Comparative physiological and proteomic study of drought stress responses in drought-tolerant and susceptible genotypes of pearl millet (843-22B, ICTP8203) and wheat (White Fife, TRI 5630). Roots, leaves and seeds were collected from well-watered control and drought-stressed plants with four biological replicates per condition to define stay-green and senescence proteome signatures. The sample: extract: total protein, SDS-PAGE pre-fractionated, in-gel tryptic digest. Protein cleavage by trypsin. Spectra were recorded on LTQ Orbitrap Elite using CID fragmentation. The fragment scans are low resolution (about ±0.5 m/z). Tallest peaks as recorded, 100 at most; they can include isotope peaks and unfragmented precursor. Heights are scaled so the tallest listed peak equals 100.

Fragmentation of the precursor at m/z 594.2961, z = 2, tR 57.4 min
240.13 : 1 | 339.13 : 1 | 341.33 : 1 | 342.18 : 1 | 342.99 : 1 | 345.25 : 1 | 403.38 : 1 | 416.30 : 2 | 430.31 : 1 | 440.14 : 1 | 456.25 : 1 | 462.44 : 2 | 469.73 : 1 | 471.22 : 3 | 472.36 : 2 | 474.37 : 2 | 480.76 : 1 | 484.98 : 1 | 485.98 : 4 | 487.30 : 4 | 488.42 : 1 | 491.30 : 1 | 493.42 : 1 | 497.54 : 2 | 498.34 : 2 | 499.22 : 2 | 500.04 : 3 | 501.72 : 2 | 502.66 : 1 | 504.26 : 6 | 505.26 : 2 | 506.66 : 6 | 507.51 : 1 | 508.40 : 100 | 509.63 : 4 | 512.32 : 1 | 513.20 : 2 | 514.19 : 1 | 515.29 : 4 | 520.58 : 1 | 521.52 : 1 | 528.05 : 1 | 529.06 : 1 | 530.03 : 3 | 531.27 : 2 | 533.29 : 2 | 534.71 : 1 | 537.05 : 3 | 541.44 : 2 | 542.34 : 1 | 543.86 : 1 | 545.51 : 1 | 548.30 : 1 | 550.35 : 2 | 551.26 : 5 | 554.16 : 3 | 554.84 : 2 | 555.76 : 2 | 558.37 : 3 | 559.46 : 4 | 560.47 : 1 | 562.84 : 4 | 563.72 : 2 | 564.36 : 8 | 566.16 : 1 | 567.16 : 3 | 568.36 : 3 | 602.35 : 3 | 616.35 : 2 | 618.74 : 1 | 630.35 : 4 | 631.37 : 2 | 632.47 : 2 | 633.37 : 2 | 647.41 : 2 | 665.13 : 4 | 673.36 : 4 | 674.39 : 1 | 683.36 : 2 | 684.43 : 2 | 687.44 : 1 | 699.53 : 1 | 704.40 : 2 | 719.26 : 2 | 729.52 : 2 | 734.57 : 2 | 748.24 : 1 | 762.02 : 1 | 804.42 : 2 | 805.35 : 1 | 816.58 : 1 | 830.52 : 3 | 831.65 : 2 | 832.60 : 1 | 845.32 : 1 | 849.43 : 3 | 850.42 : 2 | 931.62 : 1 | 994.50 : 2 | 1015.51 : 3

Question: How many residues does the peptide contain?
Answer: A total of 12 residues.

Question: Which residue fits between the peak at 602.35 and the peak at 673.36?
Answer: A difference of 71.01 is observed; it matches alanine (A), residue mass 71.04.

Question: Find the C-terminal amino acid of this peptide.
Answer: Arginine, R.

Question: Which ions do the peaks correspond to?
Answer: y10^2+ (508.40) | y7 (673.36) | b5 (515.29) | y6 (602.35) | b6-H2O (568.36) | y10 (1015.51) | b5-NH3 (498.34) | y7 iso1 (674.39)

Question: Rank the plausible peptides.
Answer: TAPNMADAAVAR
Match confidence: confident

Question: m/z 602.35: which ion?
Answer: You are looking at y6 at m/z 602.35, which corresponds to the last 6 residues (DAAVAR), charge 1+.